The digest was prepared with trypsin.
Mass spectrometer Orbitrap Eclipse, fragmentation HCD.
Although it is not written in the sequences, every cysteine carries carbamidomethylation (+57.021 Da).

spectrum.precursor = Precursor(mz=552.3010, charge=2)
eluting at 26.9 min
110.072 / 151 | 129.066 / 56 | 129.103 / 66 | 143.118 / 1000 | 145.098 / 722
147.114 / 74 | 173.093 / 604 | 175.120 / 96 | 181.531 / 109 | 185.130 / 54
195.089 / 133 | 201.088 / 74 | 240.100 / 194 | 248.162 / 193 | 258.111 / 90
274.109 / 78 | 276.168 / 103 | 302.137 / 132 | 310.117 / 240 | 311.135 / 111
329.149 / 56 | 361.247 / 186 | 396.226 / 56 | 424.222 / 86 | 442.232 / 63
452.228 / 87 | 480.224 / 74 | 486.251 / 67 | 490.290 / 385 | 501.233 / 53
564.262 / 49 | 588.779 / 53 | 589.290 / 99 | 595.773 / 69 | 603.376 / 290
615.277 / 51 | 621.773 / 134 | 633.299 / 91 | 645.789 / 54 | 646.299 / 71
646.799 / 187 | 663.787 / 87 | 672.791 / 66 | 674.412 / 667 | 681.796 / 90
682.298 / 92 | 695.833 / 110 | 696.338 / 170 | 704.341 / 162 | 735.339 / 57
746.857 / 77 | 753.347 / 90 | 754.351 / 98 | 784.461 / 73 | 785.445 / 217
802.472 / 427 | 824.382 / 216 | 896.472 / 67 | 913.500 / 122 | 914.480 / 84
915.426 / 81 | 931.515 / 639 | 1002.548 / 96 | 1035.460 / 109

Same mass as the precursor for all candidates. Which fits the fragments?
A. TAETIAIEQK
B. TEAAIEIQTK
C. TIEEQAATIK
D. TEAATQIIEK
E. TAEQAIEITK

Selected: E, TAEQAIEITK. Matched b and y ions by option: 6 for A, 6 for B, 3 for C, 4 for D and 12 for E.

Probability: 0.99
What each peak is: 129.103 [y_1-H2O], 145.098 [a_2], 147.114 [y_1], 173.093 [b_2], 185.130 [AI internal], 201.088 [AE internal], 240.100 [EQ-H2O internal], 248.162 [y_2], 258.111 [EQ internal], 302.137 [b_3], 311.135 [AEQ-H2O internal], 329.149 [AEQ internal], 361.247 [y_3], 442.232 [EQAI internal], 490.290 [y_4], 501.233 [b_5], 603.376 [y_5], 674.412 [y_6], 784.461 [y_7-H2O], 785.445 [y_7-NH3], 802.472 [y_7], 913.500 [y_8-H2O], 931.515 [y_8], 1002.548 [y_9]